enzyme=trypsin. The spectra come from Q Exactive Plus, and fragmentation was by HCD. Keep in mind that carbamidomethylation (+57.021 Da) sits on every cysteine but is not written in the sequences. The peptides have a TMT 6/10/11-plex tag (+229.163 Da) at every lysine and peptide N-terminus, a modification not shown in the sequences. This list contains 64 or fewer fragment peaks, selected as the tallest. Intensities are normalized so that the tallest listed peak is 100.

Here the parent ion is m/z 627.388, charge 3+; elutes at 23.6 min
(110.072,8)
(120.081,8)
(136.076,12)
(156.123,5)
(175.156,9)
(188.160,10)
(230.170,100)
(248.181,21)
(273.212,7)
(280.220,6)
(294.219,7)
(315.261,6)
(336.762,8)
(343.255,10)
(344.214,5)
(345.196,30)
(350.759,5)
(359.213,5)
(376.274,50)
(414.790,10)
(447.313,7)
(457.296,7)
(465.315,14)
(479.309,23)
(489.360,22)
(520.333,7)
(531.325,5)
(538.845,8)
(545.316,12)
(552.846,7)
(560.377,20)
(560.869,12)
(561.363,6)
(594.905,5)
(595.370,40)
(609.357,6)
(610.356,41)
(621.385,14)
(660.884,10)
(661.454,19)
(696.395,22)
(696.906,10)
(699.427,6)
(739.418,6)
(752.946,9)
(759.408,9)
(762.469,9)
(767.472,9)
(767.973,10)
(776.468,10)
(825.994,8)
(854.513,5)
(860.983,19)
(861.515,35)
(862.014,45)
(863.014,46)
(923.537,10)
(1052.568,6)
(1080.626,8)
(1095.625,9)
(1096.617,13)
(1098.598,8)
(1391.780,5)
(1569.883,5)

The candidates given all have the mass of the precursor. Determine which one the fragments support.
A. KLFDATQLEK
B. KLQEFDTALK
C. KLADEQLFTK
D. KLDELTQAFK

KLQEFDTALK, candidate B. Compare the matched b and y ions: 4 for A, 16 for B, 4 for C and 4 for D.

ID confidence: firm
Assignments: 120.081 -> imm. F, 230.170 -> cleaved tag, 294.219 -> b1++, 350.759 -> b2++, 376.274 -> y1, 414.790 -> b3++, 479.309 -> b4++, 489.360 -> y2, 552.846 -> b5++, 610.356 -> b6++, 621.385 -> precursor-H2O+++, 660.884 -> b7++, 661.454 -> y4, 696.395 -> b8++, 752.946 -> b9++, 776.468 -> y5, 923.537 -> y6, 1052.568 -> y7, 1391.780 -> b8